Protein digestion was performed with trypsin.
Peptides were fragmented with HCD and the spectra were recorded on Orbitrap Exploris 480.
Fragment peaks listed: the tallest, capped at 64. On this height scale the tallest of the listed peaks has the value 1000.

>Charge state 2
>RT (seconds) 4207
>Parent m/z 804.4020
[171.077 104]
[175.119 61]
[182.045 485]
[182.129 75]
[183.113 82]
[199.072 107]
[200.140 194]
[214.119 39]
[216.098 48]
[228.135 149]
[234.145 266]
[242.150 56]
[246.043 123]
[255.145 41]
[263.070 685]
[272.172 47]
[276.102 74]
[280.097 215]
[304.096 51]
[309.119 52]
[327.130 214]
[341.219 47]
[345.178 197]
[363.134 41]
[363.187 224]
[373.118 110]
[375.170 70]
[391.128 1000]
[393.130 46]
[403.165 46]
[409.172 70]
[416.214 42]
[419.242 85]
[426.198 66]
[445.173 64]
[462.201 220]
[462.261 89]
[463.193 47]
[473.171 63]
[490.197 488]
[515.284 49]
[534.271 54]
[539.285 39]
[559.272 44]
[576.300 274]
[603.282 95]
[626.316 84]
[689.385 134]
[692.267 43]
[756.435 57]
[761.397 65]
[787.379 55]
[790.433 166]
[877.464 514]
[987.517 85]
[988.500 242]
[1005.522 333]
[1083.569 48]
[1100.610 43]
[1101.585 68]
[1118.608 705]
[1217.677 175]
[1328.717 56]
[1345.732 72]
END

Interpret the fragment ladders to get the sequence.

The precursor sits at m/z 804.4020 with charge 2+, so the neutral mass is 1606.789 Da.

Series: y; read from: C-terminus; start: water plus a proton (19.018):
y2 234.145: +215.127 = a gap, perhaps K + S
y3 363.187: +129.042 = E
y4 462.261: +99.074 = V
y5 576.300: +114.039 = N
y6 689.385: +113.085 = L/I
y7 790.433: +101.048 = T
y8 877.464: +87.031 = S
y9 1005.522: +128.058 = Q
y10 1118.608: +113.086 = L/I
y11 1217.677: +99.069 = V
y12 1345.732: +128.055 = Q
Final y -> MH+: 262.06 = a gap, perhaps D + M(+15.99), or M + M

b-ion series, N-terminus onward, starting at 1.007 (a proton):
b2 263.070: +262.063 = a gap, perhaps D + M(+15.99), or M + M
b3 391.128: +128.058 = Q
b4 490.197: +99.069 = V
b5 603.282: +113.085 = L/I

Together the steps give [gap 262.063]QVLQSTLNVE[gap 215.127], with each open stretch written as its mass. Read L as L or I.

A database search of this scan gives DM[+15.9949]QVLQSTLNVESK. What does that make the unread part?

262.063: DM[+15.9949], 262.062 by calculation
215.127: SK, 215.127 by calculation
Calculated mass 1606.787 Da; observed 1606.789 Da.

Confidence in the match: 99%
Assignments:
| m/z | ion |
|---|---|
| 234.145 | y2 |
| 363.187 | y3 |
| 462.261 | y4 |
| 576.300 | y5 |
| 689.385 | y6 |
| 790.433 | y7 |
| 877.464 | y8 |
| 1005.522 | y9 |
| 1118.608 | y10 |
| 1217.677 | y11 |
| 1345.732 | y12 |
| 263.070 | b2 |
| 391.128 | b3 |
| 490.197 | b4 |
| 603.282 | b5 |
| 345.178 | y3-H2O |
| 559.272 | y5-NH3 |
| 987.517 | y9-H2O |
| 988.500 | y9-NH3 |
| 1101.585 | y10-NH3 |
| 1328.717 | y12-NH3 |
| 199.072 | b2-CH4SO |
| 327.130 | b3-CH4SO |
| 373.118 | b3-H2O |
| 426.198 | b4-CH4SO |
| 473.171 | b4-NH3 |
| 539.285 | b5-CH4SO |
| 363.134 | a3 |
| 462.201 | a4 |
| 200.140 | internal-QV-CO |
| 214.119 | internal-NV |
| 216.098 | internal-QS |
| 228.135 | internal-QV |
| 242.150 | internal-LQ |
| 276.102 | internal-M[+15.9949]Q |
| 341.219 | internal-QVL |
| 375.170 | internal-M[+15.9949]QV |
| 416.214 | internal-STLN |